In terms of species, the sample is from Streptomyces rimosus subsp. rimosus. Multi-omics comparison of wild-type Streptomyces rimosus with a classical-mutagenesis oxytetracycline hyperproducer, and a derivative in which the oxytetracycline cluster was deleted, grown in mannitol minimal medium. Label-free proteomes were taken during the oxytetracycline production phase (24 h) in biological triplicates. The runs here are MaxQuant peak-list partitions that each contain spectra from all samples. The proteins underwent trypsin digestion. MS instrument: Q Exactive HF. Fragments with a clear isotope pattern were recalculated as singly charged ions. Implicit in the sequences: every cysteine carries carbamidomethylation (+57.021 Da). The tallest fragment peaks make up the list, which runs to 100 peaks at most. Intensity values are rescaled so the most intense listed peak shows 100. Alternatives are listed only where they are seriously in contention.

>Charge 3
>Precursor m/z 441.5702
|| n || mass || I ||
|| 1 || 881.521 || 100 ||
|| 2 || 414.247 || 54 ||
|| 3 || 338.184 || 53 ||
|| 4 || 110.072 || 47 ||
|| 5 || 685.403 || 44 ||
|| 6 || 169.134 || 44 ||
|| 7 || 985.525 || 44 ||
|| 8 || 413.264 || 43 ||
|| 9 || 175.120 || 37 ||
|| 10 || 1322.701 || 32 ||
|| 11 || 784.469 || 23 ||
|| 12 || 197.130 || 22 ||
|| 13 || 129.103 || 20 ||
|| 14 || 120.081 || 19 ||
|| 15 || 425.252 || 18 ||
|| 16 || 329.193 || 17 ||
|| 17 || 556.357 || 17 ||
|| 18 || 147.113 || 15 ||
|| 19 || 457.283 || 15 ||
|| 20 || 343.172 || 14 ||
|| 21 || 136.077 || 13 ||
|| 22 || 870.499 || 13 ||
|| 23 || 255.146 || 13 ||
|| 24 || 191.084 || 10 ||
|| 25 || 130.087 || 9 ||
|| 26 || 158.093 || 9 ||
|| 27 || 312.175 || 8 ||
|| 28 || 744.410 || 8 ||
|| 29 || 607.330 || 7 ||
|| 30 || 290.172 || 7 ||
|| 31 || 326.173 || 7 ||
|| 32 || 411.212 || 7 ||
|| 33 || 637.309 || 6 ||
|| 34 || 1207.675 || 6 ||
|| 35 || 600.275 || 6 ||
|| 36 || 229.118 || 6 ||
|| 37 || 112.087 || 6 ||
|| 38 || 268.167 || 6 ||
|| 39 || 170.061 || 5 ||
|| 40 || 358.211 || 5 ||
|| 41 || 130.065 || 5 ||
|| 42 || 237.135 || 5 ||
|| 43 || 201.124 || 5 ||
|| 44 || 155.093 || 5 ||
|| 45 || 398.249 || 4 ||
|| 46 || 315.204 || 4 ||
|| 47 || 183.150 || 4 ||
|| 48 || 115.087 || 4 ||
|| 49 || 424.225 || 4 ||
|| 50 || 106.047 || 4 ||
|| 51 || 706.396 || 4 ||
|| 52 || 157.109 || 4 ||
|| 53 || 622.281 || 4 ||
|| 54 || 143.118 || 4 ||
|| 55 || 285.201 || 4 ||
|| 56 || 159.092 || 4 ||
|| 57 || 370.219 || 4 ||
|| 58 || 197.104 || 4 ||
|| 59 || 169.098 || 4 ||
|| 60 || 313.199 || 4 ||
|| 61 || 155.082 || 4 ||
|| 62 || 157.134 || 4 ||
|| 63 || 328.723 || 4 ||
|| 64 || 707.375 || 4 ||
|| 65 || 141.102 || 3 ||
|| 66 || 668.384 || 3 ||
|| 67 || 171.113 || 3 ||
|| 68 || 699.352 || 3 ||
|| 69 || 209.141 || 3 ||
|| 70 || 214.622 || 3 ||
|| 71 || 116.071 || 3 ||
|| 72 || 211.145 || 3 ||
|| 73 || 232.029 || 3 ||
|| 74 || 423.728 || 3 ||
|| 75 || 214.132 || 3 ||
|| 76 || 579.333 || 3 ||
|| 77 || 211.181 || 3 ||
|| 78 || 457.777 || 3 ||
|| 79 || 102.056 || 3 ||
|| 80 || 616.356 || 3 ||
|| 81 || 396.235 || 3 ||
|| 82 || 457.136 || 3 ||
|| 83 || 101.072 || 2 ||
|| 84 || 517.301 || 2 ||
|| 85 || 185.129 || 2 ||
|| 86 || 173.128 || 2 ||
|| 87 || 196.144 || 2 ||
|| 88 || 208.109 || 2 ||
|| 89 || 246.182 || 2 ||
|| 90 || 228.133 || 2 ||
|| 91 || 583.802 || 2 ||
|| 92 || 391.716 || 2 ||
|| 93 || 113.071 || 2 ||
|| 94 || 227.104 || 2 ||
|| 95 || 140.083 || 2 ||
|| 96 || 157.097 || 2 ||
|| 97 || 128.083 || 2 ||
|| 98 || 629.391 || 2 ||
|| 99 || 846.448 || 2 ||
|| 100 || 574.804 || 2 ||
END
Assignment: DRRPVVFDYR - 0.99
Chemical formula: C59H91N19O16
Calculated mass: 1321.6891 Da
Mass error: -0.3 ppm
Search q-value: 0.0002
Protein: WYL domain-containing protein (SRIMR7_33455, A0ABY3ZBB4)
Observed mass: 1321.689 Da
Order not shown by the fragments: P4-V5
Fragment annotation: 112.087 = Imm-R-NH3, 120.081 = Imm-F, 136.077 = Imm-Y, 157.109 = y1-H2O, 158.093 = y1-NH3, 175.120 = y1, 214.622 = b3++, 338.184 = y2, 411.212 = b3-NH3, 574.804 = b9++, 600.275 = y4, 607.330 = b5-NH3, 699.352 = y5, 706.396 = b6-NH3, 870.499 = b7, 985.525 = b8, 1207.675 = y9, 1322.701 = parent